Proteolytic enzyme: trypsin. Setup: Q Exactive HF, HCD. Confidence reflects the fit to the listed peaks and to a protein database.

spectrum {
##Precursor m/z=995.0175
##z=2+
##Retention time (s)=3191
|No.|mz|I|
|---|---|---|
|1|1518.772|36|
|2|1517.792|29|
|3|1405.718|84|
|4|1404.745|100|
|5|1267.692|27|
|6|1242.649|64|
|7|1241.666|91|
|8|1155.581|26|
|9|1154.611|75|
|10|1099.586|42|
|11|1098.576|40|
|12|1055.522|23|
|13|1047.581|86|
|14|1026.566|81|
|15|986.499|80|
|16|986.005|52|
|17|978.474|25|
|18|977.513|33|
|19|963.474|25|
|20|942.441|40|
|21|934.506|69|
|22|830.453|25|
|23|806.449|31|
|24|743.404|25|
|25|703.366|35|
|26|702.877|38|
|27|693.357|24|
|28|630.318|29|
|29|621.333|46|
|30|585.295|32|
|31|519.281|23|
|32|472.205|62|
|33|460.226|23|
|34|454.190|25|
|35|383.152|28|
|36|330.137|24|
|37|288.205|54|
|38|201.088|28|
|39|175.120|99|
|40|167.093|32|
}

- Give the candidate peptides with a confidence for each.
  * EAEAAIYH[Carbamidomethyl]LQLFEELR	0.90

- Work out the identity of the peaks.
  y(1) 175.120, b(2) 201.088, y(2) 288.205, b(3) 330.137, b(4)-H2O 383.152, b(5)-H2O 454.190, b(5) 472.205, b(6) 585.295, y(9)(2+) 621.333, y(5) 693.357, y(10)(2+) 702.877, y(6) 806.449, y(13)(2+) 830.453, y(7) 934.506, b(8) 942.441, precursor-H2O(2+) 986.005, precursor-NH3(2+) 986.499, y(8) 1047.581, b(9) 1055.522, y(9) 1241.666, y(10) 1404.745, y(11) 1517.792

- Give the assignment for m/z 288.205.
  m/z 288.205 represents y(2), namely the last 2 residues (LR), charge 1+.

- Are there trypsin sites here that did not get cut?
  Zero.

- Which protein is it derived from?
  Pyruvate kinase PKM (PKM, P14618), residues 384 to 399.